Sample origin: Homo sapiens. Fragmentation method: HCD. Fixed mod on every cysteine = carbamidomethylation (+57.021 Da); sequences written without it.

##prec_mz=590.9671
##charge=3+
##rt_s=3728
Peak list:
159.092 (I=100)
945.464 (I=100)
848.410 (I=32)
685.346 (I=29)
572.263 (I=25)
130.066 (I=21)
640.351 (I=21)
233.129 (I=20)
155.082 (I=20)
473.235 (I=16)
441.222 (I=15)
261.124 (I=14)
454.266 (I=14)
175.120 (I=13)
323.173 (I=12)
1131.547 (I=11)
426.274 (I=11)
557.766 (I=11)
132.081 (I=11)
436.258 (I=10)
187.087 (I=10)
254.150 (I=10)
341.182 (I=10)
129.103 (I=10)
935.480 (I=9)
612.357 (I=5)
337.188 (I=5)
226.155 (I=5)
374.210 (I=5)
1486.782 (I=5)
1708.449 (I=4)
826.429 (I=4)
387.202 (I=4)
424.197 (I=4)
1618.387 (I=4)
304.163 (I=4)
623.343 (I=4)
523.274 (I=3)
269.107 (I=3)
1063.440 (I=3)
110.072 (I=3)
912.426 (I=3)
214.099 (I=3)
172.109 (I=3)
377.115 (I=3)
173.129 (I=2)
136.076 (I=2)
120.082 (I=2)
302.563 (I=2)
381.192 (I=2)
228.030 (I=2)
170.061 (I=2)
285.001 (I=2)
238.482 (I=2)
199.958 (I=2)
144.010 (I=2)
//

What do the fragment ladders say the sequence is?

Since the precursor at m/z 590.9671 has charge 3+, its neutral mass is 1769.879 Da.

y ladder, starting at 19.018 for water plus a proton, read from the C-terminus:
y1 175.120: +156.102 = R
y2 304.163: +129.043 = E
y3 441.222: +137.059 = H
y4 572.263: +131.041 = M
y5 685.346: +113.083 = L/I
y6 848.410: +163.064 = Y
y7 945.464: +97.054 = P
y8 1131.547: +186.083 = W
Remaining mass between the last y ion and MH+: 639.34 = a stretch that the mass alone does not identify

Reading the b ions from the N-terminus, with a proton (1.007) as the start:
b2 155.082: +154.075 = a gap, perhaps G + P
b3 254.150: +99.068 = V
b4 341.182: +87.032 = S
b5 454.266: +113.084 = L/I
b6 640.351: +186.085 = W
b7 826.429: +186.078 = W

These steps get as far as [gap 154.075]VSLWWPYLMHER, leaving the gaps open. Mass does not tell L from I, so L stands for either.

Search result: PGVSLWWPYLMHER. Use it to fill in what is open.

- PG: calculated 154.074, observed 154.075
The whole peptide comes to 1769.871 Da, against 1769.879 measured.

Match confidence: almost certain, 99%
Ion assignments: 175.12 [y1]; 304.16 [y2]; 441.22 [y3]; 572.26 [y4]; 685.35 [y5]; 848.41 [y6]; 945.46 [y7]; 473.24 [y7 2+]; 1131.55 [y8]; 155.08 [b2]; 254.15 [b3]; 341.18 [b4]; 454.27 [b5]; 640.35 [b6]; 826.43 [b7]; 424.20 [y3-NH3]; 557.77 [y8-NH3 2+]; 323.17 [b4-H2O]; 436.26 [b5-H2O]; 226.16 [a3]; 426.27 [a5]; 233.13 [int(PY-CO)]; 261.12 [int(PY)]; 269.11 [int(MH)]; 374.21 [int(PYL)]; 387.20 [int(SLW)]; 110.07 [immonium H]; 136.08 [immonium Y]; 159.09 [immonium W]